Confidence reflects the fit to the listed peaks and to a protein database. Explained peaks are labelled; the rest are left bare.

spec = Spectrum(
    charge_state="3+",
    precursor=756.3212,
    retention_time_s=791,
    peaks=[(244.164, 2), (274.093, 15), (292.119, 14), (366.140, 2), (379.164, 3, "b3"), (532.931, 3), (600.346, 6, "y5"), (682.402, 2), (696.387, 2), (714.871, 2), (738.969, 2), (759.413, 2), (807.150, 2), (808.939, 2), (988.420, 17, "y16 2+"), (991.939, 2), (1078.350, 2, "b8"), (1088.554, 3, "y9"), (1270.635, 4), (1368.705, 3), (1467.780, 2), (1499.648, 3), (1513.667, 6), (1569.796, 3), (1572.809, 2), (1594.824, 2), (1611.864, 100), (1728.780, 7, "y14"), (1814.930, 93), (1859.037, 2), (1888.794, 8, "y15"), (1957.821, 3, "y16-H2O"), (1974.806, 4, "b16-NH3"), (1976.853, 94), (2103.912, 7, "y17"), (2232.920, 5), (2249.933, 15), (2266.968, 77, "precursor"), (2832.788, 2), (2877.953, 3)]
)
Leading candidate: YQSC(cam)C(cam)TDYTAEC(cam)KPQVTR (0.90)
Theoretical neutral mass: 2265.9453 Da
Precursor mass error: -1.6 ppm
Intensity explained: 26%
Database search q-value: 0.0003
Protein: Vitronectin (VTN, P04004)
Organism: Homo sapiens
Residues the ladder does not order: C5-Y8, A10-K13, P14-R18

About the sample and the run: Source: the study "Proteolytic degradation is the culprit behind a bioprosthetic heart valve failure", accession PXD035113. Sample origin: Homo sapiens. The proteins underwent trypsin digestion. Instrument of acquisition: maXis.